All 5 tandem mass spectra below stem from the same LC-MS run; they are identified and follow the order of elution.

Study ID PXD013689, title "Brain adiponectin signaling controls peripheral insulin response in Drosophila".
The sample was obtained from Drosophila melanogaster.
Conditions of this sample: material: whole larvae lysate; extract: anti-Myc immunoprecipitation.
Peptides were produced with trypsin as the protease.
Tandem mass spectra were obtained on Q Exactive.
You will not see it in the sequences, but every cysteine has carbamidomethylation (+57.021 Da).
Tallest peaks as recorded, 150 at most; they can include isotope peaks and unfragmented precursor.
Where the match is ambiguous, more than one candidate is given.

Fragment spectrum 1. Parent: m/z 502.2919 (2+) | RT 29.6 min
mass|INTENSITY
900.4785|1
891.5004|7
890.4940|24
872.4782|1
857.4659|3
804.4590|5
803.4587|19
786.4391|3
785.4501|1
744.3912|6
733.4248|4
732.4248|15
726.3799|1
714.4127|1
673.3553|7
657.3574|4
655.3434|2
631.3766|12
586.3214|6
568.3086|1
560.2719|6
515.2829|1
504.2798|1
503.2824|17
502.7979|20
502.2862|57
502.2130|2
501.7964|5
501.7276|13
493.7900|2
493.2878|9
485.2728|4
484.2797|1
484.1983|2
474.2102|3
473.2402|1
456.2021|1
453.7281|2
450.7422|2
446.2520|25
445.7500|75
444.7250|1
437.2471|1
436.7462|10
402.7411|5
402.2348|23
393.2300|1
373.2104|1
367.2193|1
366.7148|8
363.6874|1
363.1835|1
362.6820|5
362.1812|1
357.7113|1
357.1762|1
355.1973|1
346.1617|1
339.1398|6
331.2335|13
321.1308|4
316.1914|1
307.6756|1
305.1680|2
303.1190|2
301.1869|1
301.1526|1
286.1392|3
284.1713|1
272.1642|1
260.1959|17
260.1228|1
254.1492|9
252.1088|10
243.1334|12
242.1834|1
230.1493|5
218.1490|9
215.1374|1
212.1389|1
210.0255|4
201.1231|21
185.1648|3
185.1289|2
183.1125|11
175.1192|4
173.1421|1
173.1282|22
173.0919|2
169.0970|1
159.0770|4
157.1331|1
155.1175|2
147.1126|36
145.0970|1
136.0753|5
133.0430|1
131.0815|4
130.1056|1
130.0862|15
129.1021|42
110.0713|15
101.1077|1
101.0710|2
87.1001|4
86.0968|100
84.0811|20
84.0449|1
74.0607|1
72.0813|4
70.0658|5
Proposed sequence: ISATKGDLAK
Match confidence: near certain
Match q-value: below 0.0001
Fragment ions:
- 147.1126: y1
- 218.1490: y2
- 331.2335: y3
- 631.3766: y6
- 316.1914: y6++
- 732.4248: y7
- 366.7148: y7++
- 803.4587: y8
- 402.2348: y8++
- 890.4940: y9
- 445.7500: y9++
- 201.1231: b2
- 373.2104: b4
- 673.3553: b7
- 786.4391: b8
- 857.4659: b9
- 129.1021: y1-H2O
- 130.0862: y1-NH3
- 485.2728: y5-H2O
- 307.6756: y6-NH3++
- 714.4127: y7-H2O
- 357.7113: y7-H2O++
- 785.4501: y8-H2O
- 393.2300: y8-H2O++
- 872.4782: y9-H2O
- 436.7462: y9-H2O++
- 183.1125: b2-H2O
- 254.1492: b3-H2O
- 355.1973: b4-H2O
- 484.2797: b5-NH3
- 655.3434: b7-H2O
- 173.1282: a2
- 493.2878: p-H2O++
- 131.0815: int SA-CO
- 145.0970: int AT-CO
- 157.1331: int LA-CO
- 159.0770: int SA
- 173.0919: int AT
- 185.1289: int LA
- 212.1389: int TK-H2O
- 230.1493: int TK
- 260.1228: int SAT
- 286.1392: int GDL
- 301.1526: int KGD
- 301.1869: int ATK
- 357.1762: int GDLA
- 74.0607: imm T
- 84.0811: imm K-NH3
- 86.0968: imm L/I
- 101.1077: imm K
- 87.1001: imm L/I isotope
- 130.1056: y1-H2O isotope
- 367.2193: y7++ isotope
- 437.2471: y9-H2O++ isotope
- 446.2520: y9++ isotope
- 493.7900: p-H2O++ isotope
- 733.4248: y7 isotope
- 804.4590: y8 isotope
- 891.5004: y9 isotope

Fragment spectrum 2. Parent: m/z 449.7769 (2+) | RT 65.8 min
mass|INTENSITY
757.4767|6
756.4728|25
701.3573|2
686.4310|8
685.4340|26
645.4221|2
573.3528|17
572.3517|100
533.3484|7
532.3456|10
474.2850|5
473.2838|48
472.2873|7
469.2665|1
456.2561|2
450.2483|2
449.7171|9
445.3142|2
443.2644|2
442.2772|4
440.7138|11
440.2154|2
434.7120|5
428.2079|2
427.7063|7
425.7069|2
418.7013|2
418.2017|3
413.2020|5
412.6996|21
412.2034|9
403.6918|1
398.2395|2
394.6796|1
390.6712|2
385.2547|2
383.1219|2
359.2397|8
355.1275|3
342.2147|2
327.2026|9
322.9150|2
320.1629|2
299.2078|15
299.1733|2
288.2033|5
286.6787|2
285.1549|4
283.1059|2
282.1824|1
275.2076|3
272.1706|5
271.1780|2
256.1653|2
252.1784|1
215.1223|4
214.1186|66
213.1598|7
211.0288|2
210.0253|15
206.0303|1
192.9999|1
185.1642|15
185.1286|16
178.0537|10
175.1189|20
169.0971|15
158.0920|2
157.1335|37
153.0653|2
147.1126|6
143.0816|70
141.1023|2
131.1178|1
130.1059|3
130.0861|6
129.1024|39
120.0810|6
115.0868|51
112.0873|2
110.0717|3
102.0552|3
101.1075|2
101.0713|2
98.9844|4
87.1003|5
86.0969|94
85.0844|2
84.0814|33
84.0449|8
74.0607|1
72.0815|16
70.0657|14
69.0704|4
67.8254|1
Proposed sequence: AAAIVNAIR
Match confidence: near certain
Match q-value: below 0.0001
Fragment ions:
- 175.1189: y1
- 288.2033: y2
- 359.2397: y3
- 473.2838: y4
- 572.3517: y5
- 286.6787: y5++
- 685.4340: y6
- 756.4728: y7
- 143.0816: b2
- 214.1186: b3
- 327.2026: b4
- 158.0920: y1-NH3
- 271.1780: y2-NH3
- 342.2147: y3-NH3
- 456.2561: y4-NH3
- 115.0868: a2
- 299.2078: a4
- 157.1335: int AI-CO
- 185.1286: int AI
- 185.1642: int IV-CO
- 213.1598: int IV
- 256.1653: int AAI
- 285.1549: int VNA
- 299.1733: int NAI
- 398.2395: int AIVN
- 72.0815: imm V
- 86.0969: imm L/I
- 112.0873: imm R-NH3
- 87.1003: imm L/I isotope
- 215.1223: b3 isotope
- 474.2850: y4 isotope
- 573.3528: y5 isotope
- 686.4310: y6 isotope
- 757.4767: y7 isotope

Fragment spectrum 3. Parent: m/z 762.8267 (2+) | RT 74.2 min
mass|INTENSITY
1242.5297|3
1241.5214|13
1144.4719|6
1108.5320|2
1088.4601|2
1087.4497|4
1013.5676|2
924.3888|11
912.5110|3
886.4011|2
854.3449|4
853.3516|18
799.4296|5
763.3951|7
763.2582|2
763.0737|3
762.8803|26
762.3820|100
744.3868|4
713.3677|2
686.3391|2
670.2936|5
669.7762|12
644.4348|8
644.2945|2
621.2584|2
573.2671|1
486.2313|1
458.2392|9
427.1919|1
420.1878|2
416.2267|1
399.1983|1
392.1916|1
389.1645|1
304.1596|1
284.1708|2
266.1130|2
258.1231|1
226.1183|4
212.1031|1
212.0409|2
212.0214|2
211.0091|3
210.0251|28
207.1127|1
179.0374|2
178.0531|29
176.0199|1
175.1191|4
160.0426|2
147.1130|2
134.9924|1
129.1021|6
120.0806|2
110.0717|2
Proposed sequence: EGPPGYAPYCEER
Match confidence: near certain
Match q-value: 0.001
Fragment ions:
- 175.1191: y1
- 304.1596: y2
- 853.3516: y6
- 924.3888: y7
- 1087.4497: y8
- 1144.4719: y9
- 1241.5214: y10
- 621.2584: y10++
- 266.1130: b3-H2O
- 420.1878: b5-H2O
- 486.2313: int PPGYA
- 1088.4601: y8 isotope
- 1242.5297: y10 isotope

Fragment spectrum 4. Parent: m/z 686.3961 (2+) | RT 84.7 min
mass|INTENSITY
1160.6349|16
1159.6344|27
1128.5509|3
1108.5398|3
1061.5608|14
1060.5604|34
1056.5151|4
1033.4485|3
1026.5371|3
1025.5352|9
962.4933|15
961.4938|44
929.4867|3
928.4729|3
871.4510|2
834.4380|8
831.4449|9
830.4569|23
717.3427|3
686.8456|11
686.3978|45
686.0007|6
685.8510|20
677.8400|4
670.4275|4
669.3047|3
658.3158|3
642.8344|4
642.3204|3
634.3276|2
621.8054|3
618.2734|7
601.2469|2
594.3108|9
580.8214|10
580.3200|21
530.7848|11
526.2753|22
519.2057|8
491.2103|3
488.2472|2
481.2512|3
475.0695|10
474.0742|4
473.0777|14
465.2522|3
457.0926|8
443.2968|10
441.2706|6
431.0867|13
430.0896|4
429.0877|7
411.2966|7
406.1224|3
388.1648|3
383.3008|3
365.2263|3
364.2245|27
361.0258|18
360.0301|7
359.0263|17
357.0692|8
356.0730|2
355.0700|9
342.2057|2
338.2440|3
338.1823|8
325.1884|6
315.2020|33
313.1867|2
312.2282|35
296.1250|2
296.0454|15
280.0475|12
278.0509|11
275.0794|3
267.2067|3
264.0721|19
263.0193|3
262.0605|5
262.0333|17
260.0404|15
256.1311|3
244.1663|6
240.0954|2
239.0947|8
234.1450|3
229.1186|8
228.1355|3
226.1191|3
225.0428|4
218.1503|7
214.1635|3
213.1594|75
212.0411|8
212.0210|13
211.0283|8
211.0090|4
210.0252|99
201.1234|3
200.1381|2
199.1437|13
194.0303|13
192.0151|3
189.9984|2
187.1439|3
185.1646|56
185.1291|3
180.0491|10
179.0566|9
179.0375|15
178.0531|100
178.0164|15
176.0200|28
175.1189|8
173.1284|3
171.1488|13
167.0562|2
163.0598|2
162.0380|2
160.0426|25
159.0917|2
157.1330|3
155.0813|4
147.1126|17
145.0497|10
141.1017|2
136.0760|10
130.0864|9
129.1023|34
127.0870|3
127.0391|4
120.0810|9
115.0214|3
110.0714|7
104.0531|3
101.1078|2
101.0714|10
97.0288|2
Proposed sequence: LVVVMCNLKPAK
Match confidence: near certain
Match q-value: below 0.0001
Fragment ions:
- 147.1126: y1
- 218.1503: y2
- 315.2020: y3
- 443.2968: y4
- 670.4275: y6
- 830.4569: y7
- 961.4938: y8
- 481.2512: y8++
- 1060.5604: y9
- 530.7848: y9++
- 1159.6344: y10
- 580.3200: y10++
- 213.1594: b2
- 312.2282: b3
- 411.2966: b4
- 929.4867: b8
- 129.1023: y1-H2O
- 130.0864: y1-NH3
- 200.1381: y2-H2O
- 201.1234: y2-NH3
- 185.1646: a2
- 383.3008: a4
- 686.3978: p++
- 388.1648: int CNL
- 406.1224: int MCN
- 519.2057: int MCNL
- 101.1078: imm K
- 104.0531: imm M
- 214.1635: b2 isotope
- 580.8214: y10++ isotope
- 962.4933: y8 isotope
- 1061.5608: y9 isotope
- 1160.6349: y10 isotope

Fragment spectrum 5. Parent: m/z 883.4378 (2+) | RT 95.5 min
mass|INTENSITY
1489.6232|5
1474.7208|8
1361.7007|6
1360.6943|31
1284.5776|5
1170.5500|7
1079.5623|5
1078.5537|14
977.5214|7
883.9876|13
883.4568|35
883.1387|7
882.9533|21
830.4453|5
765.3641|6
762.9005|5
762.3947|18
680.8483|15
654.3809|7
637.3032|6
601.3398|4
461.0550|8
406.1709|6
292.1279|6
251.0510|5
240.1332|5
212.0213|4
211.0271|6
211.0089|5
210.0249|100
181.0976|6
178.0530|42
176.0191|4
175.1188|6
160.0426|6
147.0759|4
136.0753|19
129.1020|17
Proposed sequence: YQNPGQTFTQLQAGGR
Match confidence: very likely
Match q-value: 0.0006
Fragment ions:
- 175.1188: y1
- 601.3398: y6
- 830.4453: y8
- 977.5214: y9
- 1078.5537: y10
- 1360.6943: y13
- 680.8483: y13++
- 1474.7208: y14
- 292.1279: b2
- 406.1709: b3
- 136.0753: imm Y
- 1079.5623: y10 isotope
- 1361.7007: y13 isotope